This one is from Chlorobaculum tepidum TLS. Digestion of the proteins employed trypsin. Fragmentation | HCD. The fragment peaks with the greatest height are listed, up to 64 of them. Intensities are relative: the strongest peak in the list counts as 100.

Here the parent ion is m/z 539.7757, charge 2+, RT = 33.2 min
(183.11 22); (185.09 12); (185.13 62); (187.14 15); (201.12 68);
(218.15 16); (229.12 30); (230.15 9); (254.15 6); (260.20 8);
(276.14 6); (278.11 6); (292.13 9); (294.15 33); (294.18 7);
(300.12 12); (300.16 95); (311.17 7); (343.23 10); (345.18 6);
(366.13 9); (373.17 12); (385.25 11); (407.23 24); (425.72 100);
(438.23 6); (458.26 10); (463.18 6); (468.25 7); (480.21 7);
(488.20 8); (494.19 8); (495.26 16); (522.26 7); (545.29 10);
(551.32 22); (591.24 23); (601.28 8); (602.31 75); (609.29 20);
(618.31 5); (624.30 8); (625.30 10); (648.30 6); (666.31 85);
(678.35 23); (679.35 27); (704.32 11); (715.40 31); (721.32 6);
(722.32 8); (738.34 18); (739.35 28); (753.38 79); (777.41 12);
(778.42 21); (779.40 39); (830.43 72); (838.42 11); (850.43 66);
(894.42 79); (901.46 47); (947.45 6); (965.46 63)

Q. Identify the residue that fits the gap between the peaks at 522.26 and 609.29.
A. The match is serine (S): gap 87.03, residue mass 87.03.

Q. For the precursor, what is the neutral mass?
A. 1077.537 Da [(m/z − 1.00728) × 2].

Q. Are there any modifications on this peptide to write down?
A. Yes, namely oxidation on M9.

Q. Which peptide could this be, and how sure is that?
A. IADIGSDLM(+15.99)K
Chance of being right: 99%
Next best: -

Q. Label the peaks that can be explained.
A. 294.15 -> y2 +M(+15.99)K; 407.23 -> y3 +L; 522.26 -> y4 +D; 609.29 -> y5 +S; 666.31 -> y6 +G; 779.40 -> y7 +I; 894.42 -> y8 +D; 965.46 -> y9 +A; 185.13 -> b2 +IA; 300.16 -> b3 +D; 230.15 -> y2-CH4SO; 276.14 -> y2-H2O; 343.23 -> y3-CH4SO; 458.26 -> y4-CH4SO; 545.29 -> y5-CH4SO; 602.31 -> y6-CH4SO; 648.30 -> y6-H2O; 715.40 -> y7-CH4SO; 830.43 -> y8-CH4SO; 901.46 -> y9-CH4SO; 947.45 -> y9-H2O; 373.17 -> DIGS internal; 463.18 -> SDLM(+15.99) internal

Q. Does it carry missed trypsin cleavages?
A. Missed sites: 0.

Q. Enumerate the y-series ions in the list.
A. y2, y3, y4, y5, y6, y7, y8 and y9.

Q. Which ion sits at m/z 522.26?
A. The ion y4 gives the peak at m/z 522.26; it corresponds to the last 4 residues (DLMK), charge 1+.